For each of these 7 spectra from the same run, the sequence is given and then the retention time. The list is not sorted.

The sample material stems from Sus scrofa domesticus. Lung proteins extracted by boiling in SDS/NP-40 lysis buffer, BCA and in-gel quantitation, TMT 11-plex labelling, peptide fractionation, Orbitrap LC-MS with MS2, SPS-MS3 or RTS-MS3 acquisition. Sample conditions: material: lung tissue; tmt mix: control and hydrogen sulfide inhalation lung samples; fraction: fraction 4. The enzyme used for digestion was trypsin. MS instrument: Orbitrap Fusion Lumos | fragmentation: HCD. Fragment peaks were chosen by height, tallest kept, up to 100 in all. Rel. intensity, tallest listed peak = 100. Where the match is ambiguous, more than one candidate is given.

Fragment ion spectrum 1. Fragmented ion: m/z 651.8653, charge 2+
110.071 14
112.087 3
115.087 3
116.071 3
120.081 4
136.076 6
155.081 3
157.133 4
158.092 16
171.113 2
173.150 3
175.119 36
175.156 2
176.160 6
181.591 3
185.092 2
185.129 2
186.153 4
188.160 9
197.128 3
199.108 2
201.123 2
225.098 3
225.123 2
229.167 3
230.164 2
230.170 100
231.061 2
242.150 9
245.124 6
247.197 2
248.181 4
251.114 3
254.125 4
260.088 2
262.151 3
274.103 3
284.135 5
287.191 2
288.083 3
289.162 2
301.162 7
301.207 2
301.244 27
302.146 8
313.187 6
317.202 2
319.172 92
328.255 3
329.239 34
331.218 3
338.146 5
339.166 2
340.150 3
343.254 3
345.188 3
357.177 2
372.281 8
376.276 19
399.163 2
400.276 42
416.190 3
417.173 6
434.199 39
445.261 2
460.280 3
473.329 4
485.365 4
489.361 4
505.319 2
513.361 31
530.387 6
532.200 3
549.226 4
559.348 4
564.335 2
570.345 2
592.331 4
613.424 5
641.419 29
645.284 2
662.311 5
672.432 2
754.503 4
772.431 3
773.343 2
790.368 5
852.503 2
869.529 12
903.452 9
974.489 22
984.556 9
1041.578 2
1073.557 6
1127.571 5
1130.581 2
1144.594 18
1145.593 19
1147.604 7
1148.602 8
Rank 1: (tmt)-VALQLDDGSR
Conf.: very strong, 99%
Peaks accounted for:
immonium R-NH3 112.087
internal AL-CO 157.133
y1-NH3 158.092
y1 175.119
internal AL 185.129
whole tag 230.170
internal DD 231.061
internal LQ 242.150
y2-NH3 245.124
internal DGS 260.088
y2 262.151
internal DDG 288.083
y3-H2O 301.162
a1 301.244
y3-NH3 302.146
internal ALQ 313.187
y3 319.172
b1 329.239
internal QLD 357.177
a2 372.281
b2 400.276
y4-H2O 416.190
y4-NH3 417.173
y4 434.199
a3 485.365
b3 513.361
y5-NH3 532.200
y5 549.226
a4 613.424
b4 641.419
y6-NH3 645.284
y6 662.311
b5 754.503
y7-NH3 773.343
y7 790.368
b6-NH3 852.503
b6 869.529
y8 903.452
y9 974.489
b7 984.556
b8 1041.578
tR = 92.8 min

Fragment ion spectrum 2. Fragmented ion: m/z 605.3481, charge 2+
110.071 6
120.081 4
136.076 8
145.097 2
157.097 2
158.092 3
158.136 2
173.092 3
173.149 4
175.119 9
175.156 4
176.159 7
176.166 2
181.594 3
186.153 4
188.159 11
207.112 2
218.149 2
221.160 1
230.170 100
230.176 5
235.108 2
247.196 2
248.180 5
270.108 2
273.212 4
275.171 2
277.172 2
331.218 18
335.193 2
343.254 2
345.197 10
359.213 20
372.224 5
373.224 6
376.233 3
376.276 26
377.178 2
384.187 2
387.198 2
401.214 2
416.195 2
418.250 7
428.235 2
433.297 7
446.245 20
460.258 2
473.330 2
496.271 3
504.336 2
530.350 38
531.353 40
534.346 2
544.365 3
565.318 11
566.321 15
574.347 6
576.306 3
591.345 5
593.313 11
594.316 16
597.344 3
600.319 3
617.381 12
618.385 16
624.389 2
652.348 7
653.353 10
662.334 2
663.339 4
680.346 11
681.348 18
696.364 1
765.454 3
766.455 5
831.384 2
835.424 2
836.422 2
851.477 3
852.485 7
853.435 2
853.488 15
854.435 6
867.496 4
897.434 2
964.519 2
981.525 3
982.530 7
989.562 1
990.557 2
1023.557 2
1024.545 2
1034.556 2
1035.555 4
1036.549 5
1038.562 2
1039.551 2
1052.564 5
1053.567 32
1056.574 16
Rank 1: (tmt)-ESFSPGK(tmt)
Conf.: very strong, 99%
Peaks accounted for:
immonium F 120.081
whole tag 230.170
a1 331.218
b1 359.213
y1 376.276
a2 418.250
b2-H2O 428.235
y2 433.297
b2 446.245
y3 530.350
a3 565.318
b3 593.313
y4 617.381
a4 652.348
b4-H2O 662.334
b4 680.346
y6 851.477
tR = 70.7 min

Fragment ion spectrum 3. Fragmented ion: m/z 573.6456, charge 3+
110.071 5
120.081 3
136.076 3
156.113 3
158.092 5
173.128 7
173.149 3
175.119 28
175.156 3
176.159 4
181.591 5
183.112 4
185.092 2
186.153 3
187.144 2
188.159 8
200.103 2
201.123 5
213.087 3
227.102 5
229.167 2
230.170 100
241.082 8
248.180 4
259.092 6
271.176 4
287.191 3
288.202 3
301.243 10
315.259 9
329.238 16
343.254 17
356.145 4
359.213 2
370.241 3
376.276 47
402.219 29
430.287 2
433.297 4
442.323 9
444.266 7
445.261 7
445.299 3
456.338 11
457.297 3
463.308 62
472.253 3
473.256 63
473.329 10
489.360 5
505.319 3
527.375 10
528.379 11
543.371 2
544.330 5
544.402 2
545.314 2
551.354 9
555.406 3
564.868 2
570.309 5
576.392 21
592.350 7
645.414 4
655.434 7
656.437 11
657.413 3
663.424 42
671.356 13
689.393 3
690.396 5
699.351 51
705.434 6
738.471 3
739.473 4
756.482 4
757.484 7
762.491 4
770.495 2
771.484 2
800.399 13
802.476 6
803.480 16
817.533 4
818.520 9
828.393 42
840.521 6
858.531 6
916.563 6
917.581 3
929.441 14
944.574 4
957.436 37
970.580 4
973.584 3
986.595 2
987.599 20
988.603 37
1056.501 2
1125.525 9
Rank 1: (tmt)-GDAPEEEVSLSK(tmt)
Conf.: very strong, 99%
Peaks accounted for:
internal SL-CO 173.128
internal SL-H2O 183.112
internal SL 201.123
internal PE 227.102
whole tag 230.170
internal EE-H2O 241.082
internal EE 259.092
b1 287.191
internal PEE 356.145
y1 376.276
b2 402.219
a3 445.261
y2-H2O 445.299
y2 463.308
b3 473.256
b4 570.309
y3 576.392
y4-H2O 645.414
y4 663.424
a5 671.356
b5 699.351
y5 762.491
a6 800.399
b6 828.393
a7 929.441
b7 957.436
b8 1056.501
b9-H2O 1125.525
Likely also present: (tmt)-LLAQTTLR [z=2] - y1 175.119, y2 288.202, b2 456.338, b3 527.375, b4 655.434, y6 689.393, b5 756.482, y7 802.476
tR = 94.4 min

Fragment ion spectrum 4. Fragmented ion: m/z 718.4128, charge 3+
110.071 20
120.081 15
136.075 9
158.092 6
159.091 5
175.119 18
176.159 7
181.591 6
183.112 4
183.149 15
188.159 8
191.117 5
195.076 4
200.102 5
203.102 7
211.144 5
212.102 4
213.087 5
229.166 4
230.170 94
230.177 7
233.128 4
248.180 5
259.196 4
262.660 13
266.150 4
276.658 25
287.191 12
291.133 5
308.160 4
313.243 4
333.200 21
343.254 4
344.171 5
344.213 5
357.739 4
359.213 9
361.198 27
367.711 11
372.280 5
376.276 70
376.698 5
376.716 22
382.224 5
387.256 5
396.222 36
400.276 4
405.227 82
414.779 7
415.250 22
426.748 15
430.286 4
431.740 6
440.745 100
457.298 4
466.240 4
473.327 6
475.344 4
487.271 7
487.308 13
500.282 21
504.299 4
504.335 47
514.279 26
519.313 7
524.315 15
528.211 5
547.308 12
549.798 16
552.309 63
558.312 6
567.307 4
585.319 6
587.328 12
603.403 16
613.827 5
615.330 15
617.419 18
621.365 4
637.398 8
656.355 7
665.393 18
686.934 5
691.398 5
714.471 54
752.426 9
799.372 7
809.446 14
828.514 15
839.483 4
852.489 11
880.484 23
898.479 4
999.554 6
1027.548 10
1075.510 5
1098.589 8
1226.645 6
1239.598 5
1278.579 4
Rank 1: (tmt)-GQHLSGAFAQVNPLQK(tmt)
Conf.: very strong, 99%
Peaks accounted for:
immonium H 110.071
immonium F 120.081
internal PL-CO 183.149
internal AQ 200.102
internal PL 211.144
internal NP 212.102
whole tag 230.170
a1 259.196
b3^2+ 276.658
b1 287.191
b4^2+ 333.200
y4^2+ 357.739
b5-H2O^2+ 367.711
y1 376.276
b5^2+ 376.716
a2 387.256
b6-H2O^2+ 396.222
b6^2+ 405.227
b2 415.250
b7-H2O^2+ 431.740
b7^2+ 440.745
internal QHLS 466.240
y2-NH3 487.308
y2 504.335
b8^2+ 514.279
a3 524.315
b9^2+ 549.798
b3 552.309
b10^2+ 613.827
y3 617.419
a4 637.398
b4 665.393
y4 714.471
b5 752.426
b6 809.446
y5 828.514
a7 852.489
b7 880.484
a8 999.554
b8 1027.548
b9 1098.589
b10 1226.645
tR = 112.5 min

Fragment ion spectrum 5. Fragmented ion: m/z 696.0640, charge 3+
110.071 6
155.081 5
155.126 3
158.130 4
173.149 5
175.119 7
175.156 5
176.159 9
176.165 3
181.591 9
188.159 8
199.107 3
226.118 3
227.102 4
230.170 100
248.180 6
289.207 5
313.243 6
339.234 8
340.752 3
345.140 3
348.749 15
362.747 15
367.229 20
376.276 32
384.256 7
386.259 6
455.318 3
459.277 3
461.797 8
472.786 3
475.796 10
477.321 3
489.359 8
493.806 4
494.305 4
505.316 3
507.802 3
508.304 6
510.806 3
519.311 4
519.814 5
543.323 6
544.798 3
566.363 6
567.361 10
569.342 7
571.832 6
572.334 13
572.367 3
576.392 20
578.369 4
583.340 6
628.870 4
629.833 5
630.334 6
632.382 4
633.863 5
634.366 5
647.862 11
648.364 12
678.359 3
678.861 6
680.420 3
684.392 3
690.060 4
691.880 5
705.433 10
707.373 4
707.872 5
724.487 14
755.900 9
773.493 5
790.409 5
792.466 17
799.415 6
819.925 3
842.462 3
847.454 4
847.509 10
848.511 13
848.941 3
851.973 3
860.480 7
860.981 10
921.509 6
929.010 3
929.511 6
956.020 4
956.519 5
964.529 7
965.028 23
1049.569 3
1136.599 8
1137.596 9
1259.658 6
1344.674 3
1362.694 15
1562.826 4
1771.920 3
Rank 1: (tmt)-HK(tmt)PESQESESLK(tmt)
Conf.: very strong, 99%
Peaks accounted for:
immonium H 110.071
whole tag 230.170
a1 339.234
internal ESQ 345.140
b2^2+ 362.747
b1 367.229
y1 376.276
b4^2+ 475.796
y2 489.359
b5^2+ 519.311
b5^2+ iso1 519.814
y3 576.392
b6^2+ 583.340
b7^2+ 647.862
b7^2+ iso1 648.364
p-H2O^3+ 690.060
y4 705.433
b2 724.487
b9^2+ 755.900
b10-H2O^2+ 790.409
y5 792.466
b10^2+ 799.415
y11-NH3^2+ 851.973
y11^2+ 860.480
y11^2+ iso1 860.981
y6 921.509
y7 1049.569
y8 1136.599
y8 iso1 1137.596
y10-H2O 1344.674
y10 1362.694
tR = 53.0 min

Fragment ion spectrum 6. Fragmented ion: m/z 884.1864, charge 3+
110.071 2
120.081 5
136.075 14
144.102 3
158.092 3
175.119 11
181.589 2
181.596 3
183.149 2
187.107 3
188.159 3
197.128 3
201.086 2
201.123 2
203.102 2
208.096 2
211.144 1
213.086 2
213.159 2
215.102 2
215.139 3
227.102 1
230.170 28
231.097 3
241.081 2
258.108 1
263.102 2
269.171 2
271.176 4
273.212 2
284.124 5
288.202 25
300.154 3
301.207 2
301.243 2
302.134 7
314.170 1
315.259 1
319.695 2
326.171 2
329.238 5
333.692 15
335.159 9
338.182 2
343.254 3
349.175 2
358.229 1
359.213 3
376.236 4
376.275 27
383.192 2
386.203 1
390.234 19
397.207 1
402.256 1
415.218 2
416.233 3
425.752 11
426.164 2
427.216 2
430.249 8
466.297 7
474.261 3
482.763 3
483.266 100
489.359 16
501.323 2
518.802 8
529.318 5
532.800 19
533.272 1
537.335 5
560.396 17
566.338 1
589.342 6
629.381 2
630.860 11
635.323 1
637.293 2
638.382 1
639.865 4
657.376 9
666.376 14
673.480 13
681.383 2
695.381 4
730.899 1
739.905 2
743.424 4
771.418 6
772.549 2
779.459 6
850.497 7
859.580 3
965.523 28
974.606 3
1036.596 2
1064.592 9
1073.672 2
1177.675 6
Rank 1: (tmt)-VHAELADVLTEAVVDSVLAIK(tmt)
Conf.: very strong, 99%
Peaks accounted for:
immonium H 110.071
internal SV 187.107
internal LT-H2O 197.128
internal AE 201.086
internal TE-CO 203.102
internal TE-H2O 213.086
internal VL 213.159
internal DV 215.102
internal LT 215.139
whole tag 230.170
internal TE 231.097
b3^2+ 269.171
internal TEA-H2O 284.124
internal LAD 300.154
a1 301.243
internal TEA 302.134
internal AEL 314.170
b1 329.238
b4^2+ 333.692
y1 376.275
b5^2+ 390.234
internal LTEA 415.218
b6^2+ 425.752
b2 466.297
b7-H2O^2+ 474.261
b7^2+ 483.266
y2 489.359
b8^2+ 532.800
b3 537.335
y3 560.396
b9^2+ 589.342
b10-H2O^2+ 630.860
a4 638.382
b10^2+ 639.865
b4 666.376
y4 673.480
b11-H2O^2+ 695.381
b12-H2O^2+ 730.899
b12^2+ 739.905
y5 772.549
b5 779.459
b6 850.497
y6 859.580
b7 965.523
y7 974.606
a8 1036.596
b8 1064.592
y8 1073.672
b9 1177.675
tR = 155.1 min

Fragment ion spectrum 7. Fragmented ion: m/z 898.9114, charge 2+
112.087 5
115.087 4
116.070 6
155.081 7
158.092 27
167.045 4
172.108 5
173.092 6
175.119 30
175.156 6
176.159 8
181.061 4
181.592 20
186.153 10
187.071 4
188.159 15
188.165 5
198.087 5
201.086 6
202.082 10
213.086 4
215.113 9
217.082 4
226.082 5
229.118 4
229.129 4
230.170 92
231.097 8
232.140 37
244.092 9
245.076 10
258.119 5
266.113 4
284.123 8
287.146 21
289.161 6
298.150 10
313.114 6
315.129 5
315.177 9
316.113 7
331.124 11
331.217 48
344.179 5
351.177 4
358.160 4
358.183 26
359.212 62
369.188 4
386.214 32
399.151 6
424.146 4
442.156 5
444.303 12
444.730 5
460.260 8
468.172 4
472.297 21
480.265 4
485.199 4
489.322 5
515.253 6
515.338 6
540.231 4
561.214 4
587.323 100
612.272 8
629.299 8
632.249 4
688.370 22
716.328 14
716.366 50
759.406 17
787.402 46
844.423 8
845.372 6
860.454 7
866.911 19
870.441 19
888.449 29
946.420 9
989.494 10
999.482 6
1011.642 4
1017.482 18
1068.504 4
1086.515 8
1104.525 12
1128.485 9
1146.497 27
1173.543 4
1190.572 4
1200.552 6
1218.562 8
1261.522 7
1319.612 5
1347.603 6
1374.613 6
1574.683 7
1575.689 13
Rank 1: (tmt)-ELDEATESNEAM(ox)GR
Conf.: very strong, 99%
Peaks accounted for:
immonium R-NH3 112.087
internal AT-H2O 155.081
y1-NH3 158.092
internal AT 173.092
y1 175.119
internal EA 201.086
internal SN 202.082
internal TE-H2O 213.086
y2-NH3 215.113
internal ES 217.082
internal NE-H2O 226.082
internal LD 229.118
whole tag 230.170
internal TE 231.097
y2 232.140
internal NE 244.092
internal DE 245.076
internal ESN-H2O 313.114
internal NEA 315.129
y3-CH4SO 315.177
internal DEA 316.113
internal ESN 331.124
a1 331.217
internal LDE 358.160
b1 359.212
y4-CH4SO 386.214
a2 444.303
b2 472.297
y5-CH4SO 515.253
b3 587.323
y6-CH4SO 629.299
a4 688.370
y7-CH4SO 716.328
b4 716.366
a5 759.406
b5 787.402
y8-CH4SO 845.372
a6 860.454
p-CH4SO^2+ 866.911
b6-H2O 870.441
b6 888.449
y9-CH4SO 946.420
b7-H2O 999.482
b8-H2O 1086.515
b8 1104.525
y11-CH4SO 1146.497
a9 1190.572
b9-H2O 1200.552
b9 1218.562
y12-CH4SO 1261.522
a10 1319.612
b10 1347.603
y13-CH4SO 1374.613
tR = 72.0 min